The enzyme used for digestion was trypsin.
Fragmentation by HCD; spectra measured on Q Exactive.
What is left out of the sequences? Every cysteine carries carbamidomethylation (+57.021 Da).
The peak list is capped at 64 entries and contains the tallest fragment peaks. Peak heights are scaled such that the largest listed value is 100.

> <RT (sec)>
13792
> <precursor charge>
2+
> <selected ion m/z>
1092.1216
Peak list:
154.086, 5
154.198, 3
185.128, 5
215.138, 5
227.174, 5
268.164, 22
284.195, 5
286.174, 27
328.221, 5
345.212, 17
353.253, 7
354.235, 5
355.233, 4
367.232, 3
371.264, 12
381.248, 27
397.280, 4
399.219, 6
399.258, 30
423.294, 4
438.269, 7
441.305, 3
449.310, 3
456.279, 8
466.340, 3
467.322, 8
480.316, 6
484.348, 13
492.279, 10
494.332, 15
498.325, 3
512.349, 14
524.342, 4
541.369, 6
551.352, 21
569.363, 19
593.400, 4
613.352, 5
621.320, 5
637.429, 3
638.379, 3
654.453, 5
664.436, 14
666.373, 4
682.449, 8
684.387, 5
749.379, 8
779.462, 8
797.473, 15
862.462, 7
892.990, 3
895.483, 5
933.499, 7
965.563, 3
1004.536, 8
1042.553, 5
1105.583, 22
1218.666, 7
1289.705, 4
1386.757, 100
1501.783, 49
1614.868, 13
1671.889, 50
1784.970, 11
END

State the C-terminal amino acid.
Lysine (K).

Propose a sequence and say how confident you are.
LATLLGLDPAITAALQEFPTK
Certainty: 99%

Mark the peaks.
185.128: b_2; 215.138: internal TL; 227.174: internal LL; 268.164: b_3-H2O; 284.195: internal LLG; 286.174: b_3; 328.221: internal TLL; 345.212: y_3; 371.264: a_4; 381.248: b_4-H2O; 397.280: internal LLGL; 399.219: internal LGLD; 399.258: b_4; 492.279: y_4; 494.332: b_5-H2O; 541.369: a_6; 551.352: b_6-H2O; 569.363: b_6; 621.320: y_5; 654.453: a_7; 664.436: b_7-H2O; 682.449: b_7; 749.379: y_6; 779.462: b_8-H2O; 797.473: b_8; 862.462: y_7; 892.990: y_17(2+); 933.499: y_8; 965.563: b_10; 1004.536: y_9; 1105.583: y_10; 1218.666: y_11; 1289.705: y_12; 1386.757: y_13; 1501.783: y_14; 1614.868: y_15; 1671.889: y_16; 1784.970: y_17

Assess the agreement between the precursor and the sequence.
Calculated m/z: 1092.1197; error: +1.7 ppm.

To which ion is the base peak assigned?
That peak, m/z 1386.757, is y_13: the last 13 residues (PAITAALQEFPTK), charge 1+.